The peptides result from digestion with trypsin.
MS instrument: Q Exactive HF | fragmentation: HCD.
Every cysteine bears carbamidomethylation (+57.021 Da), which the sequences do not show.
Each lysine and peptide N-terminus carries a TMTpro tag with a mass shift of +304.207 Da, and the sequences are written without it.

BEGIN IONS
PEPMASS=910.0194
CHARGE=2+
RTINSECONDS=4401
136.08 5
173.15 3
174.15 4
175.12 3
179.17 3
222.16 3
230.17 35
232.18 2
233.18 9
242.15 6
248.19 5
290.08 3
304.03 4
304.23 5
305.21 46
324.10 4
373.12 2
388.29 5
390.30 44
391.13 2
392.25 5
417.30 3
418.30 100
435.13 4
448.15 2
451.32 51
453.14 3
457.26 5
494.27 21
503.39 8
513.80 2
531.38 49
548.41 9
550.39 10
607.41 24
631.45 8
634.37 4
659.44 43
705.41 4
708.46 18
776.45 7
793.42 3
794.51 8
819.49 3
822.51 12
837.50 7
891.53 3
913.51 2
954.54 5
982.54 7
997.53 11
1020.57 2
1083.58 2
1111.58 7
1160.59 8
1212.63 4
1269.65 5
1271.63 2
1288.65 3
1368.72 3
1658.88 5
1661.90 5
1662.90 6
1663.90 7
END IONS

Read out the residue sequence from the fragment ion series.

The precursor, m/z 910.0194 with charge state 2+, has neutral mass 1818.024 Da.

y ladder, read from the C-terminal end, beginning with water plus a proton (19.018):
y1 451.32: +432.30 = K(+304.21)
y2 550.39: +99.07 = V
y3 607.41: +57.02 = G
y4 708.46: +101.05 = T
y5 837.50: +129.04 = E
y6 997.53: +160.03 = C(+57.02)
y7 1160.59: +163.06 = Y
y8 1288.65: +128.06 = Q
Last y ion to whole peptide (MH+): 530.38 = possibly L/I + L/I, after taking off the terminal +304.21

Here is the b series, read from the N-terminus and starting from a proton (1.007):
b1 418.30: +417.29 = L/I with the terminal +304.21
b2 531.38: +113.08 = L/I
b3 659.44: +128.06 = Q
b4 822.51: +163.07 = Y
b5 982.54: +160.03 = C(+57.02)
b6 1111.58: +129.04 = E
b7 1212.63: +101.05 = T
b8 1269.65: +57.02 = G
b9 1368.72: +99.07 = V
Gap between the last b ion and the whole peptide (MH+, less water): 432.30 = K(+304.21)

Result: LLQYCETGVK, 1818.021 Da (calculated). The masses do not tell L from I, so that choice is not read from the ladders.

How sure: very strong, 99%
Explained peaks:
- b1, 418.30
- y1, 451.32
- b2, 531.38
- cleaved tag, 305.21
- a1, 390.30
- b3, 659.44
- y3, 607.41
- y4, 708.46
- b4, 822.51
- y6, 997.53
- y2, 550.39
- a2, 503.39
- a4, 794.51
- y7, 1160.59
- a3, 631.45
- b5, 982.54
- b6, 1111.58
- y5, 837.50
- int(LQ), 242.15
- b8, 1269.65
- Imm-Y, 136.08
- a5, 954.54
- b7, 1212.63
- int(YCE-H2O), 435.13
- int(YC), 324.10
- y5-H2O, 819.49
- int(CE), 290.08
- b9, 1368.72
- int(YCE), 453.14
- y8, 1288.65
- a6, 1083.58
- int(CET-H2O), 373.12
- y8-NH3, 1271.63
- int(CETG), 448.15
- int(CET), 391.13